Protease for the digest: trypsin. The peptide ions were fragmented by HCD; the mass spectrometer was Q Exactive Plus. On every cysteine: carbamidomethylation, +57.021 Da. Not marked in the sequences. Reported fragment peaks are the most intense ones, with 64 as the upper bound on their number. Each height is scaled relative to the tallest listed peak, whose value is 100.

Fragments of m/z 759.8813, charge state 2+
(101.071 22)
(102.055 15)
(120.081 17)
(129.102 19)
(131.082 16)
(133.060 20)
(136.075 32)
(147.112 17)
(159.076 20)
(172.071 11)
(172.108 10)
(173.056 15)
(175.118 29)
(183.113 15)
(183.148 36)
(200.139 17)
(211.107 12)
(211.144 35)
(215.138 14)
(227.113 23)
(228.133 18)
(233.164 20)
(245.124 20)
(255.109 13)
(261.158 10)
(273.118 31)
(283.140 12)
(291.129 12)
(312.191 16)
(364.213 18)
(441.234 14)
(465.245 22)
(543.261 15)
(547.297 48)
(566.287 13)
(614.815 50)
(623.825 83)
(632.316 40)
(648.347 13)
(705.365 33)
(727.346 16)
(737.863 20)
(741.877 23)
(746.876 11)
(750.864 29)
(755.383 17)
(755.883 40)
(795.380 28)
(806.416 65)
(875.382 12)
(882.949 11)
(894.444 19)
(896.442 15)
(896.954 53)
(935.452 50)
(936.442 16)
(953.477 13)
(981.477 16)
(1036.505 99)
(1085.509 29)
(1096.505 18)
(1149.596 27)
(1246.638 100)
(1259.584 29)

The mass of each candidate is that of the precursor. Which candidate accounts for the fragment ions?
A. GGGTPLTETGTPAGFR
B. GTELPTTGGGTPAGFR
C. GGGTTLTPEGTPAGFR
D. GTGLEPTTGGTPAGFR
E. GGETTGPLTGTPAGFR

Candidate A. How many b and y ions does each candidate match? 12 for A, 5 for B, 8 for C, 5 for D and 5 for E.

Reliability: high, 99%
Fragment matches: y1 = 175.12; y5 = 547.30; y6 = 648.35; y7 = 705.37; y8 = 806.42; y9 = 935.45; y10 = 1036.51; y11 = 1149.60; y12 = 1246.64; y12++ = 623.83; b3 = 172.07; b4 = 273.12; y12-H2O++ = 614.82; b4-H2O = 255.11; b6-H2O = 465.25; b7-H2O = 566.29; a4 = 245.12; int(PL-CO) = 183.15; int(PL) = 211.14; int(LT) = 215.14; int(TPL) = 312.19; int(PLTE) = 441.23; imm. E = 102.06; imm. F = 120.08
Apparently also in the isolation window: SATYNSVYPLSCR, charge 2, m/z 759.36; its peaks: b2 = 159.08; y5 = 632.32; y6 = 795.38; y7 = 894.44; y8 = 981.48